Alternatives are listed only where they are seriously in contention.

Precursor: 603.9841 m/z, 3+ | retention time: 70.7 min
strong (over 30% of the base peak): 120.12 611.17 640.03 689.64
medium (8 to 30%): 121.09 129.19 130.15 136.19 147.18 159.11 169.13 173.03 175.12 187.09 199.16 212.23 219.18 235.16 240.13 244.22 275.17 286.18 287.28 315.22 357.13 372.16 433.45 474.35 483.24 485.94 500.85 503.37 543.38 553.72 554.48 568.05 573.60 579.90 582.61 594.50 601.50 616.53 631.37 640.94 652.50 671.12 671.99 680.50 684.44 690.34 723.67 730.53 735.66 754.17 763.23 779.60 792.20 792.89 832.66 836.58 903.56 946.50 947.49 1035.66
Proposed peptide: EGVFVN(+0.98)GAAQGYLIDKK (almost certain)
Modified residues: deamidation on N6
Molecular formula: C82H128N20O26
Precursor mass error: -0.2 ppm
Explained intensity: 42%
Backbone bonds with an ion: 12 of 16
Explained peaks: 120.12 immonium F, 136.19 immonium Y, 147.18 y1+, 159.11 a2+, 169.13 b2-H2O+, 187.09 b2+, 275.17 y2+, 286.18 b3+, 503.37 y4+, 582.61 y11++, 616.53 y5+, 640.03 y12++, 689.64 y13++, 763.23 y14++, 779.60 y6+, 836.58 y7+, 1035.66 y9+

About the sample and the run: Cleavage enzyme: trypsin. Instrument: Orbitrap Fusion, HCD. Fragment masses are of low resolution, good to about 0.5 m/z.